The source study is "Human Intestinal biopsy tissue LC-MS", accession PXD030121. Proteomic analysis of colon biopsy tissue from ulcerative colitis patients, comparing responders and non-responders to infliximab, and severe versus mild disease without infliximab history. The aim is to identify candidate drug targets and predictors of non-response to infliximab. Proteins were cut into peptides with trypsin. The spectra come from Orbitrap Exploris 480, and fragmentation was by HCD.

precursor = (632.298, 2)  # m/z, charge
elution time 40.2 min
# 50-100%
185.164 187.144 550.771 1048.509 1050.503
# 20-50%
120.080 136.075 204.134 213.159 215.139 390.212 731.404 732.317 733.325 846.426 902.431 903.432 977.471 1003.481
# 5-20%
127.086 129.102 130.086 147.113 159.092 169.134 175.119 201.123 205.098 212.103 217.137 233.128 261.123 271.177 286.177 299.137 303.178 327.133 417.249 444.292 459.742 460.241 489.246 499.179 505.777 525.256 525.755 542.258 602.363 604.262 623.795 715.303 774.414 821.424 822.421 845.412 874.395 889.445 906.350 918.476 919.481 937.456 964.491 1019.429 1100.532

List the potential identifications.
YPNDGDIVWGK
How sure: good

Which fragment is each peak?
129.102 y1-H2O
130.086 y1-NH3
136.075 immonium Y
147.113 y1
159.092 immonium W
204.134 y2
233.128 a2
261.123 b2
390.212 y3
499.179 int(PNDGD)
542.258 y10-NH3 2+
550.771 y10 2+
602.363 y5
623.795 p-NH3 2+
774.414 y7
874.395 b8
889.445 y8
1003.481 y9
1100.532 y10

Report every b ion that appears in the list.
b2 and b8.

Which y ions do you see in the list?
y1, y2, y3, y5, y7, y8, y9 and y10.

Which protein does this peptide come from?
Maltase-glucoamylase (MGAM, O43451), residues 1343 to 1353.

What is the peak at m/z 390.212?
You are looking at y3 at m/z 390.212, which corresponds to the last 3 residues (WGK), charge 1+.